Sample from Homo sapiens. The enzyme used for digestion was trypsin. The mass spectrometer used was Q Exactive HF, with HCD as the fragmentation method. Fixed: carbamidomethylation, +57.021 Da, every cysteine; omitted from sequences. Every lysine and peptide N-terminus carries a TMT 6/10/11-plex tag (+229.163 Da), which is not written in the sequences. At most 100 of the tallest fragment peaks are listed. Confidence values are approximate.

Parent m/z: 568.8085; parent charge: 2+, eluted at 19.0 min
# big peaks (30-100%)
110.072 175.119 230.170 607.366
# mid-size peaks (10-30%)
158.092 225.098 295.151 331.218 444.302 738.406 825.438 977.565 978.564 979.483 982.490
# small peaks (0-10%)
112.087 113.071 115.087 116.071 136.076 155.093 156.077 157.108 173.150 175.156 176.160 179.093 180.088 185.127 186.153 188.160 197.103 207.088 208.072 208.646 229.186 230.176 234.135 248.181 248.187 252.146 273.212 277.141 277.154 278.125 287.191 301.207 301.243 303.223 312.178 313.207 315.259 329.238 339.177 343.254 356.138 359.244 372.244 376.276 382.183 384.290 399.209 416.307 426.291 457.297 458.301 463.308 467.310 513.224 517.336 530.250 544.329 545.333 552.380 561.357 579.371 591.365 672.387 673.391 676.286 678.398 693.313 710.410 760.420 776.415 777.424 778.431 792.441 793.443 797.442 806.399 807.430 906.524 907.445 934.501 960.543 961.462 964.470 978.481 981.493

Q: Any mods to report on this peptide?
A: No, none.

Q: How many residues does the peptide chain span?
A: Residue count: 7.

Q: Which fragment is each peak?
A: 175.12 -> y1 +R, 312.18 -> y2 +H, 399.21 -> y3 +S, 530.25 -> y4 +M, 693.31 -> y5 +Y, 806.40 -> y6 +L, 331.22 -> b1 +T, 444.30 -> b2 +L, 607.37 -> b3 +Y, 738.41 -> b4 +M, 825.44 -> b5 +S, 157.11 -> y1-18, 158.09 -> y1-17, 295.15 -> y2-17, 382.18 -> y3-17, 513.22 -> y4-17, 676.29 -> y5-17, 426.29 -> b2-18, 807.43 -> b5-18, 303.22 -> a1, 416.31 -> a2, 579.37 -> a3, 710.41 -> a4, 797.44 -> a5, 197.10 -> internal-SH-28, 207.09 -> internal-SH-18, 225.10 -> internal-SH, 277.15 -> internal-LY, 356.14 -> internal-MSH, 110.07 -> Imm-H, 112.09 -> Imm-R-17, 136.08 -> Imm-Y, 230.17 -> whole tag

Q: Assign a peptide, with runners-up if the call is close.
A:
1) TLYMSHR (0.99)

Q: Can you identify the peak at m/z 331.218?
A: The ion b1 accounts for m/z 331.218: the first residue (T), charge 1+.

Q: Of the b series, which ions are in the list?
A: b1, b2, b3, b4 and b5.